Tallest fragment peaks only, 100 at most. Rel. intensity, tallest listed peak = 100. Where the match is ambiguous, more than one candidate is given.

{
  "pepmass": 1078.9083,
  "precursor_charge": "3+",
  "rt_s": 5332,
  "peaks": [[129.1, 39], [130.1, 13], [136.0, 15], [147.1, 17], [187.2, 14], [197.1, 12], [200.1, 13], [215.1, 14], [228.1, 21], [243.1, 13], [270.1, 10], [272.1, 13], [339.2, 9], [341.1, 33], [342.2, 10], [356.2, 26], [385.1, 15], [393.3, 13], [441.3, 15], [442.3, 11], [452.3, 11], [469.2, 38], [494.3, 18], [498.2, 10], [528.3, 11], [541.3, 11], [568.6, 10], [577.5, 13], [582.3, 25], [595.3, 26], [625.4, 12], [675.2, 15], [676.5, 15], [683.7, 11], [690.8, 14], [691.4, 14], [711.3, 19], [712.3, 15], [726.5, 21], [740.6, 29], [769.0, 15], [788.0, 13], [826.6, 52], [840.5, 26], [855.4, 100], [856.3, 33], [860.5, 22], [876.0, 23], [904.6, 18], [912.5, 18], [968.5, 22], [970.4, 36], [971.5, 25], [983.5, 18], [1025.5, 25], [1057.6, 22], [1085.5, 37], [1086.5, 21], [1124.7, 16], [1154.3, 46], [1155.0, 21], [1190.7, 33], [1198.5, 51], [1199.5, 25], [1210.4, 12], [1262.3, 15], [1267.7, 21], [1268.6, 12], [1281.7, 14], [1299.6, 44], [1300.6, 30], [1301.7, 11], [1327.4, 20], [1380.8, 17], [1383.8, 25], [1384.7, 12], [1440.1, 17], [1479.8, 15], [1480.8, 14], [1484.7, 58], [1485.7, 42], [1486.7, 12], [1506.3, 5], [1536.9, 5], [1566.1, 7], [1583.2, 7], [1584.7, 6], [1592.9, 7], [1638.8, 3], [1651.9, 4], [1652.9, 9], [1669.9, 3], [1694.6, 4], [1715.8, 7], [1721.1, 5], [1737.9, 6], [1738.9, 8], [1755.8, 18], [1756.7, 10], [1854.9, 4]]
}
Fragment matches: none
Shortlist: no confident match

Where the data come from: Proteins were digested with trypsin. How were the spectra acquired? On Orbitrap Fusion, using HCD. Fragments were measured at unit resolution, so match them within 0.5 m/z.